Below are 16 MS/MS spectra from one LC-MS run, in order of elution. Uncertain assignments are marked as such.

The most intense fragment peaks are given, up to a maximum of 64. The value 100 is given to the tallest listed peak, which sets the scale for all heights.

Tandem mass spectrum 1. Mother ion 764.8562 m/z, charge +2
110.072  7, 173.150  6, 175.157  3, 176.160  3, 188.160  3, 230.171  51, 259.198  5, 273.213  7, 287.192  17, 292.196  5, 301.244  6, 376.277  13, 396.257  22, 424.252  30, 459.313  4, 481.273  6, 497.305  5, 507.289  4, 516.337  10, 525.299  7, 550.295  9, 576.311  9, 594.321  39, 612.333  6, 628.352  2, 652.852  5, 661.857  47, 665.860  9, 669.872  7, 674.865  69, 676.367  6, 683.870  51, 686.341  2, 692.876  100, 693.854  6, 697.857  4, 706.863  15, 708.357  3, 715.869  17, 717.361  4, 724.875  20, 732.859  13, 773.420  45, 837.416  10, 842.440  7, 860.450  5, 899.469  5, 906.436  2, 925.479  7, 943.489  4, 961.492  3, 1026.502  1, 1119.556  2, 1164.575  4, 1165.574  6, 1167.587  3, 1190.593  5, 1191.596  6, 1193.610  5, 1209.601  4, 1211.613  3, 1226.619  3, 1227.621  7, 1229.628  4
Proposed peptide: (tmt)-GHTS(ph)PC(cam)GM(ox)K(tmt) (99%)
Ion assignments: 376.277 y(1), 837.416 y(5), 287.192 b(1), 424.252 b(2), 525.299 b(3), 459.313 y(2)-CH4SO, 516.337 y(3)-CH4SO, 676.367 y(4)-CH4SO, 773.420 y(5)-CH4SO, 906.436 y(6)-H3PO4, 507.289 b(3)-H2O, 594.321 b(4)-H3PO4, 259.198 a(1), 396.257 a(2), 497.305 a(3), 715.869 precursor-H3PO4²⁺, 732.859 precursor-CH4SO²⁺, 110.072 immonium H, 230.171 tag ion

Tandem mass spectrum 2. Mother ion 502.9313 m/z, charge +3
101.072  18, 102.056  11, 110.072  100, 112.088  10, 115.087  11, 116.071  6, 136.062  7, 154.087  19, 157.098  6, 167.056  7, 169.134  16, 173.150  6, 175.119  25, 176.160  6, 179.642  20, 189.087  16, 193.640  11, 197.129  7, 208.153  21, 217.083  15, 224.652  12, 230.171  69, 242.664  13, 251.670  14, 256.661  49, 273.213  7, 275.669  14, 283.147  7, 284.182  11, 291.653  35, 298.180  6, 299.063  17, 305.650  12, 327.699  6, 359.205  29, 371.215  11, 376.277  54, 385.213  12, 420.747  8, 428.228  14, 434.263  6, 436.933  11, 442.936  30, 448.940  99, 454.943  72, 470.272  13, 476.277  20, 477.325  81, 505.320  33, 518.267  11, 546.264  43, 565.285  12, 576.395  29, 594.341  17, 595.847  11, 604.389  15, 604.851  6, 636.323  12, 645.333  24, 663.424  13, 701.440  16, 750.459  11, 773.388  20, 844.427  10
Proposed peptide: (tmt)-RGS(ph)M(ox)SSVTK(tmt) (99%)
Ion assignments: 376.277 y(1), 477.325 y(2), 576.395 y(3), 663.424 y(4), 750.459 y(5), 193.640 b(1)²⁺, 305.650 b(3)²⁺, 256.661 b(3)-H3PO4²⁺, 470.272 precursor-H3PO4³⁺, 112.088 immonium R-NH3, 230.171 tag ion

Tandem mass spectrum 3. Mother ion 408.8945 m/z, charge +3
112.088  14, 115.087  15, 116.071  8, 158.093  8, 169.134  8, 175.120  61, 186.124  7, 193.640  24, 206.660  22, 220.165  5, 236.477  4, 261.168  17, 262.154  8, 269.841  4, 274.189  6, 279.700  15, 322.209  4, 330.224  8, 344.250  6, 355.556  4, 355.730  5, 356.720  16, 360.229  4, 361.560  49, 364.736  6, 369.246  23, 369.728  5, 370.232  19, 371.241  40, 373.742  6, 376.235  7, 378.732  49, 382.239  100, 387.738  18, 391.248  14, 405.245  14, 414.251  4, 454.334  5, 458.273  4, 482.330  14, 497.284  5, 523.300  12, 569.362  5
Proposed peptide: (tmt)-RLSTS(ph)PVR (60%) / (tmt)-RLST(ph)SPVR (30%) / (tmt)-RLS(ph)TSPVR (5%)
The peaks do not settle the modification site.
Ion assignments for the first candidate: 175.120 y(1), 274.189 y(2), 371.241 y(3), 186.124 y(3)²⁺, 193.640 b(1)²⁺, 158.093 y(1)-NH3, 482.330 b(2)-NH3, 569.362 b(3)-NH3, 378.732 b(5)-H3PO4²⁺, 376.235 precursor-H3PO4³⁺, 112.088 immonium R-NH3

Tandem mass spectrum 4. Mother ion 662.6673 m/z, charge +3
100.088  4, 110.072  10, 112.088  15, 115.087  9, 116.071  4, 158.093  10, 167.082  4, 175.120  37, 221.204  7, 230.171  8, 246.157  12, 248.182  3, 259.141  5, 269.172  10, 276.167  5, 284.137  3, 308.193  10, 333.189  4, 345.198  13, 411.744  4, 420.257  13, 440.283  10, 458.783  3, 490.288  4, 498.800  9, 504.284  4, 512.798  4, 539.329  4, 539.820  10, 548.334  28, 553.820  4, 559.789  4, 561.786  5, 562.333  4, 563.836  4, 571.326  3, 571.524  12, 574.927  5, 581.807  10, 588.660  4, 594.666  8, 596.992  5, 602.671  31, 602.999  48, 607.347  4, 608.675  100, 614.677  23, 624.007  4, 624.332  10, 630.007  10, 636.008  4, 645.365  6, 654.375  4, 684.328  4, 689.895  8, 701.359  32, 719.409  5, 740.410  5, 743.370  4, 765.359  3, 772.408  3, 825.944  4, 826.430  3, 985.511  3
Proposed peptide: (tmt)-DRRLS(ph)GGAVPSASM(ox)TR (99%)
Ion assignments: 175.120 y(1), 276.167 y(2), 765.359 y(7), 345.198 b(1), 561.786 b(8)²⁺, 158.093 y(1)-NH3, 259.141 y(2)-NH3, 701.359 y(7)-CH4SO, 985.511 y(11)-CH4SO, 772.408 y(15)-H3PO4²⁺, 420.257 b(5)-H3PO4²⁺, 512.798 b(8)-H3PO4²⁺, 562.333 b(9)-H3PO4²⁺, 654.375 b(11)-H3PO4²⁺, 689.895 b(12)-H3PO4²⁺, 630.007 precursor-H3PO4³⁺, 112.088 immonium R-NH3, 230.171 tag ion

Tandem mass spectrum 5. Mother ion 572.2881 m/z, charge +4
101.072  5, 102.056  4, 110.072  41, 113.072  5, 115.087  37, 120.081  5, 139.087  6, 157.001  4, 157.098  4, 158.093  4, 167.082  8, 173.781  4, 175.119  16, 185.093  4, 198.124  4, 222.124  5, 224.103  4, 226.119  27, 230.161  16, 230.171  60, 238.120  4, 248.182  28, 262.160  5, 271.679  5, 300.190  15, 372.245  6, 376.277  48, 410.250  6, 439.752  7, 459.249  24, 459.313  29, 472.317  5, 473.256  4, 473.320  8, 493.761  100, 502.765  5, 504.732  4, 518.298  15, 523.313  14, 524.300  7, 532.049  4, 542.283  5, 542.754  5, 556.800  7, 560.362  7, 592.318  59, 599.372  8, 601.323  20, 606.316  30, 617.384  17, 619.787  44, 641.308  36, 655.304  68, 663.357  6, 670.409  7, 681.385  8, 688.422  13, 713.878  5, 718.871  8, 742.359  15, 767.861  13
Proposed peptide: (tmt)-LSSERDS(ph)PGAPQAGTM(ox)K(tmt) (95%)
Ion assignments: 376.277 y(1), 523.313 y(2), 262.160 y(2)²⁺, 681.385 y(4), 459.249 b(6)²⁺, 542.754 b(7)²⁺, 619.787 b(9)²⁺, 655.304 b(10)²⁺, 767.861 b(12)²⁺, 459.313 y(2)-CH4SO, 230.161 y(2)-CH4SO²⁺, 560.362 y(3)-CH4SO, 617.384 y(4)-CH4SO, 688.422 y(5)-CH4SO, 493.761 b(7)-H3PO4²⁺, 542.283 b(8)-H3PO4²⁺, 606.316 b(10)-H3PO4²⁺, 718.871 b(12)-H3PO4²⁺, 226.119 int(PGA), 101.072 immonium Q, 102.056 immonium E, 230.171 tag ion

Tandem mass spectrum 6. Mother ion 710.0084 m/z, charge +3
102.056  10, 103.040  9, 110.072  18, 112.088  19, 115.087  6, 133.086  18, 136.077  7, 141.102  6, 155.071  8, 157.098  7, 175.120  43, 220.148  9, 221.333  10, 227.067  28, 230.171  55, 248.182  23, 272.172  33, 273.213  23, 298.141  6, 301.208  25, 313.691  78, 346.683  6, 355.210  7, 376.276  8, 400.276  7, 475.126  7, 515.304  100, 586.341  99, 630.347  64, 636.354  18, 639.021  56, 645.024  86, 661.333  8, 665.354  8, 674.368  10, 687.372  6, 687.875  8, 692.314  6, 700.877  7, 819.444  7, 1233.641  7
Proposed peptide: (tmt)-AVDAPPSSVTS(ph)T(ph)PRTPR (20%) / (tmt)-AVDAPPS(ph)SVTST(ph)PRTPR (20%) / (tmt)-AVDAPPSS(ph)VTST(ph)PRTPR (15%) / (tmt)-AVDAPPSSVT(ph)ST(ph)PRTPR (10%)
The peaks do not settle the modification site.
Ion assignments for the first candidate: 175.120 y(1), 272.172 y(2), 313.691 y(5)²⁺, 301.208 b(1), 400.276 b(2), 515.304 b(3), 586.341 b(4), 355.210 y(3)-H2O, 273.213 a(1), 112.088 immonium R-NH3, 230.171 tag ion

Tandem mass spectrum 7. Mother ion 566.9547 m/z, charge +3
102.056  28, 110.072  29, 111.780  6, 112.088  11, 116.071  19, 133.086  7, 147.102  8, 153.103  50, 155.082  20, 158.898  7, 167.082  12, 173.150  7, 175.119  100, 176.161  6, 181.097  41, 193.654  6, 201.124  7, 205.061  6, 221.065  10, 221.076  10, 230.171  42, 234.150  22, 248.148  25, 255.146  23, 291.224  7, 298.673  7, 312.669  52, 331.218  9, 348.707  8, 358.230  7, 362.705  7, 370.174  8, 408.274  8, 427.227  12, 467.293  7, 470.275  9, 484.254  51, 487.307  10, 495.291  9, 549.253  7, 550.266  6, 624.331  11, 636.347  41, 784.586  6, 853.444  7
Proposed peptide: (tmt)-QHEVEIPS(ph)PTPR (98%)
Ion assignments: 175.119 y(1), 470.275 y(4), 358.230 b(1), 495.291 b(2), 248.148 b(2)²⁺, 624.331 b(3), 312.669 b(3)²⁺, 255.146 y(2)-NH3, 636.347 y(6)-H3PO4, 467.293 a(2), 102.056 immonium E, 110.072 immonium H, 112.088 immonium R-NH3, 230.171 tag ion

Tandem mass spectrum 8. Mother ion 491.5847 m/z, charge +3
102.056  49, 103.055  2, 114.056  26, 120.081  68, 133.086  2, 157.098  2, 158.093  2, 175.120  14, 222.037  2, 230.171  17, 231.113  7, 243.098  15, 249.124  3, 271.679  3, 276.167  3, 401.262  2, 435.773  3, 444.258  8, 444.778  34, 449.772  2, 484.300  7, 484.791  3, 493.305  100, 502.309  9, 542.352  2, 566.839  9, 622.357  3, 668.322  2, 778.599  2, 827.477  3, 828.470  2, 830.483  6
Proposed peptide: (ac)-AEFPSK(tmt)VS(ph)TR (90%)
Ion assignments: 175.120 y(1), 276.167 y(2), 114.056 b(1), 243.098 b(2), 158.093 y(1)-NH3, 444.258 y(4)-H3PO4, 401.262 y(5)-H3PO4²⁺, 444.778 y(6)-H3PO4²⁺, 493.305 y(7)-H3PO4²⁺, 566.839 y(8)-H3PO4²⁺, 542.352 int(PSK(tmt)), 102.056 immonium E, 120.081 immonium F, 230.171 tag ion

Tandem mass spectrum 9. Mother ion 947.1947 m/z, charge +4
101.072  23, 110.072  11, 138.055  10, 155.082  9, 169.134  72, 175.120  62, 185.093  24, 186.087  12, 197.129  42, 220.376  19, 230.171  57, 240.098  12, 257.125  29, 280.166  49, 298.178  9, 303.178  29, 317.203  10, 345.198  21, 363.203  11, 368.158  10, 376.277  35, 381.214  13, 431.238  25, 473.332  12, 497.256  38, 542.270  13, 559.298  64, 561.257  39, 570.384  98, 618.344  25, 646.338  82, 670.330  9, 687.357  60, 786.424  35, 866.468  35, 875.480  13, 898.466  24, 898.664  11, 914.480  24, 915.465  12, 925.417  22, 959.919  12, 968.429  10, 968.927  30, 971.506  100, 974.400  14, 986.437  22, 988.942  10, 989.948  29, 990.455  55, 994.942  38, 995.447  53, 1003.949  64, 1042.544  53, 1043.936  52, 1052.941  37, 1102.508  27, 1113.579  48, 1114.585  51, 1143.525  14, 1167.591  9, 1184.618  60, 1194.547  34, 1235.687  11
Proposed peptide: (tmt)-GGTGGSPGS(ph)SSSSGSSREDSAPVTTVAAAGQVQQQQR (30%) / (tmt)-GGTGGSPGSS(ph)SSSGSSREDSAPVTTVAAAGQVQQQQR (15%) / (tmt)-GGTGGSPGSSS(ph)SSGSSREDSAPVTTVAAAGQVQQQQR (10%) / (tmt)-GGTGGSPGSSSS(ph)SGSSREDSAPVTTVAAAGQVQQQQR (5%)
The peaks do not settle the modification site.
Ion assignments for the first candidate: 175.120 y(1), 303.178 y(2), 431.238 y(3), 687.357 y(5), 786.424 y(6), 914.480 y(7), 971.506 y(8), 1042.544 y(9), 1113.579 y(10), 1184.618 y(11), 646.338 b(6), 1052.941 b(21)²⁺, 542.270 y(4)-NH3, 670.330 y(5)-NH3, 1167.591 y(11)-NH3, 968.429 b(20)-H3PO4²⁺, 1003.949 b(21)-H3PO4²⁺, 1043.936 b(21)-H2O²⁺, 618.344 a(6), 155.082 int(PG), 169.134 int(PV-CO), 185.093 int(SP), 186.087 int(GQ), 197.129 int(PV), 257.125 int(QQ), 280.166 int(PVT-H2O), 298.178 int(PVT), 101.072 immonium Q, 230.171 tag ion, 1114.585 y(10) iso1

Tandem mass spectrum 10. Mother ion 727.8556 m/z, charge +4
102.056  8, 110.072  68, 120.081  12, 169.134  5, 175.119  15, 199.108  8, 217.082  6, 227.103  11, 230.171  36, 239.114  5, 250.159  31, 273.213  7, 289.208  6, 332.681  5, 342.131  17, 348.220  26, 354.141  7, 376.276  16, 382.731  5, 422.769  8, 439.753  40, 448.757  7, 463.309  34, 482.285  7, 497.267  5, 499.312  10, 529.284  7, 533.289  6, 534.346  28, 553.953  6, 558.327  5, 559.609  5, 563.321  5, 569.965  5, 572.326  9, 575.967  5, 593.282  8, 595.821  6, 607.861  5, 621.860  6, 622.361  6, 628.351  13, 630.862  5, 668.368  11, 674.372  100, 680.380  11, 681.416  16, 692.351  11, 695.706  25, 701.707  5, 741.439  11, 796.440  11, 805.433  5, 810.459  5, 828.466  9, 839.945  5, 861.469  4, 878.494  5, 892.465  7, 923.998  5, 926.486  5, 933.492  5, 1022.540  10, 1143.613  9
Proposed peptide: (tmt)-K(tmt)TSS(ph)M(ox)SEVHTDEPEDFASK(tmt) (35%) / (tmt)-K(tmt)TS(ph)SM(ox)SEVHTDEPEDFASK(tmt) (30%) / (tmt)-K(tmt)T(ph)SSM(ox)SEVHTDEPEDFASK(tmt) (15%)
The peaks do not settle the modification site.
Ion assignments for the first candidate: 376.276 y(1), 463.309 y(2), 534.346 y(3), 681.416 y(4), 796.440 y(5), 1022.540 y(7), 422.769 b(4)-H3PO4²⁺, 342.131 int(DEP), 354.141 int(HTD), 102.056 immonium E, 110.072 immonium H, 120.081 immonium F, 230.171 tag ion

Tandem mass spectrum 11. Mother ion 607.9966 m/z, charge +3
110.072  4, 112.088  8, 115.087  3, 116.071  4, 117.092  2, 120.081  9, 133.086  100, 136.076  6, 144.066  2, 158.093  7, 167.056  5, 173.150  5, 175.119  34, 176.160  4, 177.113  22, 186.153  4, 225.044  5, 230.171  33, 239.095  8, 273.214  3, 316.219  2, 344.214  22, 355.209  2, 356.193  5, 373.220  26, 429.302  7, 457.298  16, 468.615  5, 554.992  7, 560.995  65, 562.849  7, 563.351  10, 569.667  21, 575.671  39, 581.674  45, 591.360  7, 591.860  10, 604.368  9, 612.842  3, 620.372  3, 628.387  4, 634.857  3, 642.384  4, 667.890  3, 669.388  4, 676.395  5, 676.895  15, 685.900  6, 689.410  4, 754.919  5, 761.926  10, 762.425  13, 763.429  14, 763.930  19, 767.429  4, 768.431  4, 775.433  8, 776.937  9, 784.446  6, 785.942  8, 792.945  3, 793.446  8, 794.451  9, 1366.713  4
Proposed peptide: (tmt)-NIFYK(tmt)GTS(ph)PTR (85%) / (tmt)-NIFYK(tmt)GT(ph)SPTR (10%)
The peaks do not settle the modification site.
Ion assignments for the first candidate: 175.119 y(1), 373.220 y(3), 344.214 b(1), 457.298 b(2), 604.368 b(3), 767.429 b(4), 562.849 b(5)²⁺, 591.360 b(6)²⁺, 158.093 y(1)-NH3, 355.209 y(3)-H2O, 356.193 y(3)-NH3, 676.395 b(8)-H3PO4²⁺, 316.219 a(1), 429.302 a(2), 112.088 immonium R-NH3, 120.081 immonium F, 136.076 immonium Y, 230.171 tag ion, 563.351 b(5)²⁺ iso1

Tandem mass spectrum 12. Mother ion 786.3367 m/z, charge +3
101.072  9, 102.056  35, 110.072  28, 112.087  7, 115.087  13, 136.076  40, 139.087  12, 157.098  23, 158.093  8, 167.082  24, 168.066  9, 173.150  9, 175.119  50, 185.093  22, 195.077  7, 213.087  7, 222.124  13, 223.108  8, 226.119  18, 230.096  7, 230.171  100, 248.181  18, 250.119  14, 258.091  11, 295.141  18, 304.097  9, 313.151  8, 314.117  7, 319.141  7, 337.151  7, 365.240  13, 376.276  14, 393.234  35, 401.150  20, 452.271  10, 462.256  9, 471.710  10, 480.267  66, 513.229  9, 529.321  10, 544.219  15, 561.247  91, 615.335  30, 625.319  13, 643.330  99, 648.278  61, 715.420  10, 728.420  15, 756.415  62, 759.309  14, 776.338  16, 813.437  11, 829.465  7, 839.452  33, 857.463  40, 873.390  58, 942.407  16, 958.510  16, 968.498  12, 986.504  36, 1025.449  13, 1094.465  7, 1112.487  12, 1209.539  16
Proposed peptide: (tmt)-YSYLTEPSM(ox)S(ph)PQSPC(cam)ER (90%)
Ion assignments: 175.119 y(1), 561.247 y(4), 648.278 y(5), 776.338 y(6), 873.390 y(7), 393.234 b(1), 480.267 b(2), 643.330 b(3), 756.415 b(4), 857.463 b(5), 986.504 b(6), 158.093 y(1)-NH3, 544.219 y(4)-NH3, 759.309 y(6)-NH3, 942.407 y(8)-H3PO4, 471.710 y(8)-H3PO4²⁺, 462.256 b(2)-H2O, 625.319 b(3)-H2O, 839.452 b(5)-H2O, 968.498 b(6)-H2O, 365.240 a(1), 452.271 a(2), 615.335 a(3), 728.420 a(4), 829.465 a(5), 958.510 a(6), 157.098 int(PS-CO), 167.082 int(PS-H2O), 185.093 int(PS), 226.119 int(PQ), 230.096 int(PC(cam)-CO), 258.091 int(PC(cam)), 295.141 int(PQS-H2O), 313.151 int(PQS), 101.072 immonium Q, 102.056 immonium E, 112.087 immonium R-NH3, 136.076 immonium Y, 230.171 tag ion

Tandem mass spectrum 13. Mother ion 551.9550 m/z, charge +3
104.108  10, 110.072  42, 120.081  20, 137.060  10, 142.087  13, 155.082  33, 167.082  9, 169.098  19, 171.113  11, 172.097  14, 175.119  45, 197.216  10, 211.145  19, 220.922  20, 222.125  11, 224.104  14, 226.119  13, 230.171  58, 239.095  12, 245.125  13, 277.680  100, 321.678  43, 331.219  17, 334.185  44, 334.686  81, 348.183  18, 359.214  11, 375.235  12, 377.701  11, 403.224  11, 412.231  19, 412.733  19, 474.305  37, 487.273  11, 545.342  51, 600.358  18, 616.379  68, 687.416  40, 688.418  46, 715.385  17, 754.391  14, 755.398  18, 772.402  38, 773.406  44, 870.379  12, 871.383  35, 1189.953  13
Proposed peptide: (tmt)-TS(ph)SLDGPAAAVLSR (50%) / (tmt)-TSS(ph)LDGPAAAVLSR (50%)
The peaks do not settle the modification site.
Ion assignments for the first candidate: 175.119 y(1), 375.235 y(3), 474.305 y(4), 545.342 y(5), 616.379 y(6), 687.416 y(7), 331.219 b(1), 870.379 b(6), 245.125 y(2)-NH3, 412.733 y(9)-NH3²⁺, 487.273 b(3)-H3PO4, 600.358 b(4)-H3PO4, 715.385 b(5)-H3PO4, 772.402 b(6)-H3PO4, 226.119 int(GPA), 230.171 tag ion

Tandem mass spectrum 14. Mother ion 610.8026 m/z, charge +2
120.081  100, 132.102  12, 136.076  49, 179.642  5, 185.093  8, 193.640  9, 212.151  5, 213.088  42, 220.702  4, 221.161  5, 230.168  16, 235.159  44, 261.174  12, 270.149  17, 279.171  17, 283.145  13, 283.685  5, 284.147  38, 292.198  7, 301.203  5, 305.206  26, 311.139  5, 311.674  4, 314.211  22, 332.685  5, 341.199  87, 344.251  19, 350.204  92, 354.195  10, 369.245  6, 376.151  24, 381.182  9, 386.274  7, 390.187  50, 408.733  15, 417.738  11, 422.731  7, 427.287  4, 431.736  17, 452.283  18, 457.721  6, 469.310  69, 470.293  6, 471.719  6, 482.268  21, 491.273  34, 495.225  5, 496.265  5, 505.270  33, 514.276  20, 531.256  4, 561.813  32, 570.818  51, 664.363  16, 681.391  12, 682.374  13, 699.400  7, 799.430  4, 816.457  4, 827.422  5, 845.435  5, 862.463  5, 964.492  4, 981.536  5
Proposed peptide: (tmt)-RT(ph)PDYFL (98%)
Ion assignments: 132.102 y(1), 279.171 y(2), 386.274 b(1), 390.187 b(4)²⁺, 471.719 b(5)²⁺, 469.310 b(2)-H3PO4, 681.391 b(4)-H3PO4, 341.199 b(4)-H3PO4²⁺, 381.182 b(4)-H2O²⁺, 422.731 b(5)-H3PO4²⁺, 496.265 b(6)-H3PO4²⁺, 561.813 precursor-H3PO4²⁺, 376.151 int(PDY), 120.081 immonium F, 136.076 immonium Y

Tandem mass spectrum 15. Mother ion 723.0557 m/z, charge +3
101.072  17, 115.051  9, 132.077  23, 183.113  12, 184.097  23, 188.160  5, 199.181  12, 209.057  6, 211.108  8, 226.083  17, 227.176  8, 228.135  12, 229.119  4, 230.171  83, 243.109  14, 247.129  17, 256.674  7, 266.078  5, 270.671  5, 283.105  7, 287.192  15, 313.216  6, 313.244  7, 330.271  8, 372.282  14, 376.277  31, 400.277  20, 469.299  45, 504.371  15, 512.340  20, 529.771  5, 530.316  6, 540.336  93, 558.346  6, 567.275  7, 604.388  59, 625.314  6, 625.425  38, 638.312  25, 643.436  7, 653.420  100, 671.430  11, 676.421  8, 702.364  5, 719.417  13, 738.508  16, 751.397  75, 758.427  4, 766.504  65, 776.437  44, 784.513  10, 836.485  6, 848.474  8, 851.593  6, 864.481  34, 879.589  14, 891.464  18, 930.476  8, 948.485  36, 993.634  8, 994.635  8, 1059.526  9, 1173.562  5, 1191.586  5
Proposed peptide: (tmt)-AVLGT(ph)LLNLMEDPDK(tmt) (90%)
Ion assignments: 376.277 y(1), 400.277 b(2), 751.397 b(5), 864.481 b(6), 1059.526 y(7)-NH3, 529.771 y(7)-H2O²⁺, 1173.562 y(8)-NH3, 653.420 b(5)-H3PO4, 766.504 b(6)-H3PO4, 879.589 b(7)-H3PO4, 993.634 b(8)-H3PO4, 372.282 a(2), 836.485 a(6), 230.171 tag ion, 994.635 b(8)-H3PO4 iso1

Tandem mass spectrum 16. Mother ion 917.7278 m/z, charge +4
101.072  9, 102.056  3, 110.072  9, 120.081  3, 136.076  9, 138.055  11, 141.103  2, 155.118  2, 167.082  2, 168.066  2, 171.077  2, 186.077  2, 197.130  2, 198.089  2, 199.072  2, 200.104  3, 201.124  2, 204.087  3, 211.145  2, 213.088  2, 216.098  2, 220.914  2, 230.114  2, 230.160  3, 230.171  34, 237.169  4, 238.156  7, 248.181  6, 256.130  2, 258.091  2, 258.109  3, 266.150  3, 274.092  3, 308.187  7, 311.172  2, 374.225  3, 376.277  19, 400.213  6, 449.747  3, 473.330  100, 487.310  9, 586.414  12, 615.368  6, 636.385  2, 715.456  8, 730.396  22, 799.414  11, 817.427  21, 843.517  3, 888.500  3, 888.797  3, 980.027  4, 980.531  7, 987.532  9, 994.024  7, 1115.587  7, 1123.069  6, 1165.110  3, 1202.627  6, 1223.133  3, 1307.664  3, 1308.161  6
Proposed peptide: (tmt)-GSLQDSVAQSPAYSRPLPC(cam)LS(ph)TSLQEIPK(tmt) (40%) / (tmt)-GSLQDSVAQSPAYSRPLPC(cam)LSTS(ph)LQEIPK(tmt) (35%) / (tmt)-GSLQDSVAQSPAYSRPLPC(cam)LST(ph)SLQEIPK(tmt) (20%) / (tmt)-GSLQDSVAQSPAYS(ph)RPLPC(cam)LSTSLQEIPK(tmt) (5%)
The peaks do not settle the modification site.
Ion assignments for the first candidate: 376.277 y(1), 473.330 y(2), 237.169 y(2)²⁺, 586.414 y(3), 715.456 y(4), 843.517 y(5), 374.225 b(2), 487.310 b(3), 615.368 b(4), 730.396 b(5), 817.427 b(6), 987.532 b(8), 1115.587 b(9), 1202.627 b(10), 994.024 b(17)²⁺, 799.414 b(6)-H2O, 1307.664 b(23)-H3PO4²⁺, 198.089 int(QS-H2O), 200.104 int(AQ), 201.124 int(SL), 211.145 int(PL), 216.098 int(QS), 230.114 int(QE-CO), 256.130 int(SPA), 258.091 int(PC(cam)), 258.109 int(QE), 101.072 immonium Q, 102.056 immonium E, 136.076 immonium Y, 230.171 tag ion, 1308.161 b(23)-H3PO4²⁺ iso1

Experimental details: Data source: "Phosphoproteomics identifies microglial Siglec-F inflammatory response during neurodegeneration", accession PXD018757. The sample comes from Mus musculus. Conditions of this sample: method: TMT labelled, phosphopeptide enrichment, LC-MS/MS. The protease used was trypsin. Fragmentation was done with HCD.